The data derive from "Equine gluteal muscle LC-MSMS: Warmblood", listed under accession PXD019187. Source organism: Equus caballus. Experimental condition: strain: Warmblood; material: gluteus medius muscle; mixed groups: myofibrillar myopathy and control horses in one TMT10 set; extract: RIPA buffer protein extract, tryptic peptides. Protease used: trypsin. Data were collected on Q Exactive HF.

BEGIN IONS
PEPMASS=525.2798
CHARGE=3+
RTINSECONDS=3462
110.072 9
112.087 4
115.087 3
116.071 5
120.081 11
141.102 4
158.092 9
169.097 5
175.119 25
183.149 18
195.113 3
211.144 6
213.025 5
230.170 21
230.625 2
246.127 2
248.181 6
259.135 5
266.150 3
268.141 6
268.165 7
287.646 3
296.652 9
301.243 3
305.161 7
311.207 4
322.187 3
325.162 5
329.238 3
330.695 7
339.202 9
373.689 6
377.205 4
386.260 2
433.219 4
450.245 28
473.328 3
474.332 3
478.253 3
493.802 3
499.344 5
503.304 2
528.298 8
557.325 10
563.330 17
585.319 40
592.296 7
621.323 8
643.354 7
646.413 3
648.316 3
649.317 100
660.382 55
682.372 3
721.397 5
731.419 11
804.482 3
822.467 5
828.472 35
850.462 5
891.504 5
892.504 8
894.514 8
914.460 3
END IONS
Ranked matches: {"(+229.16)-M(+15.99)TGGGPPAPLGAFR": 0.99}
PTMs: a TMT 6/10/11-plex tag on the N-terminus and oxidation on M1
Elemental formula: C67[13C]4H113N18[15N]O19S
Calculated mass: 1572.8285 Da
Cleavages seen: 11 of 13
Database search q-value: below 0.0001
Source protein: Proline rich 33 (PRR33, A0A3Q2HTQ2)
Residues: 118-131
Taxon: Equus caballus
Measured neutral mass: 1572.818 Da
Order not shown by the fragments: G11-A12
Peak assignments:
112.087 imm. R-17
120.081 imm. F
141.102 int(PA-28)
158.092 y1-17
169.097 int(PA)
175.119 y1
183.149 int(PL-28)
195.113 int(PP)
211.144 int(PL)
230.170 intact tag
266.150 int(PPA)
268.165 int(PLG)
305.161 y2-17
322.187 y2
330.695 y6^2
339.202 int(APLG)
377.205 b1
433.219 y4-17
450.245 y4
478.253 b2
528.298 b4-64
563.330 y5
585.319 b5-64
592.296 b4
621.323 a5
643.354 y6-17
649.317 b5
660.382 y6
682.372 b6-64
731.419 y7
828.472 y8
850.462 b8-64
914.460 b8